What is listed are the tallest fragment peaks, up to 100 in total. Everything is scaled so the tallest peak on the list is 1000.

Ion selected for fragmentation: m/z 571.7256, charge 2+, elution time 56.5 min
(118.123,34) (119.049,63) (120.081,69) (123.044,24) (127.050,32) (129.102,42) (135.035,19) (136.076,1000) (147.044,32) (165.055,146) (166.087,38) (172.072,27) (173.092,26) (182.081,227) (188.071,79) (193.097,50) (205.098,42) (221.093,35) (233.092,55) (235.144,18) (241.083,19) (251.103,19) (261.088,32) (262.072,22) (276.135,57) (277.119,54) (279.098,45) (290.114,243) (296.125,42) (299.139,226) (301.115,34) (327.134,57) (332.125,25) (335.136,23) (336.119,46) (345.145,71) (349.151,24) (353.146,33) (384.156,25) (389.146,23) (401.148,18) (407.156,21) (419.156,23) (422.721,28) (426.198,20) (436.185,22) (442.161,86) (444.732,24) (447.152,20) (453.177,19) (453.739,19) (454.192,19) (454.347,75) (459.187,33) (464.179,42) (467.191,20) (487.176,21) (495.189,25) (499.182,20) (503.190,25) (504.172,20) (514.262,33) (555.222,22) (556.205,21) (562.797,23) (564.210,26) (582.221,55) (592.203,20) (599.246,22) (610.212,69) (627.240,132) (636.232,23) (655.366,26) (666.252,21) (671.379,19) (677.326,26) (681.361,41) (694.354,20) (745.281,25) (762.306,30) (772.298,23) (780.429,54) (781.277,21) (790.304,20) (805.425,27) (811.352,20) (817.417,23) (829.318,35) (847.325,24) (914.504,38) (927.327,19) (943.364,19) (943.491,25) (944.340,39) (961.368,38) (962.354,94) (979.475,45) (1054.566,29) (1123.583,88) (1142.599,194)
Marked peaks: 182.081 = y1 +Y, 296.125 = y2 +N, 353.146 = y3 +G, 327.134 = b2 +YY, 442.161 = b3 +D, 627.240 = b5 +QG, 790.304 = b6 +Y, 847.325 = b7 +G, 961.368 = b8 +N, 279.098 = y2-NH3, 335.136 = y3-H2O, 336.119 = y3-NH3, 499.182 = y4-NH3, 556.205 = y5-NH3, 962.354 = y8-NH3, 610.212 = b5-NH3, 772.298 = b6-H2O, 829.318 = b7-H2O, 943.364 = b8-H2O, 944.340 = b8-NH3, 299.139 = a2, 599.246 = a5, 762.306 = a6, 172.072 = internal GN, 193.097 = internal GY-CO, 221.093 = internal GY, 301.115 = internal DQG, 349.151 = internal QGY, 407.156 = internal YDQ, 464.179 = internal YDQG, 136.076 = Y immonium
Putative peptide: YYDQGYGNY 0.99
Modified residues: none; Calculated monoisotopic mass: 1141.4353 Da; Matched intensity: 49%; Backbone bonds with an ion: 6 of 8; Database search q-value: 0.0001; Species: Homo sapiens; Measured neutral mass: 1141.437 Da; Order not fixed by the main ion series: Q4-G5

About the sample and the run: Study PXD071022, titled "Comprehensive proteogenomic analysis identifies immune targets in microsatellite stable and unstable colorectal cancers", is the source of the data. The specimen is from Homo sapiens. Sample conditions: material: primary tumor tissue (sigmoid colon); clinical group: colon adenocarcinoma; extract: HLA class I peptides (W6/32 immunoprecipitation). Digestion: none; peptides measured without protease treatment. For these measurements the instrument was Orbitrap Ascend.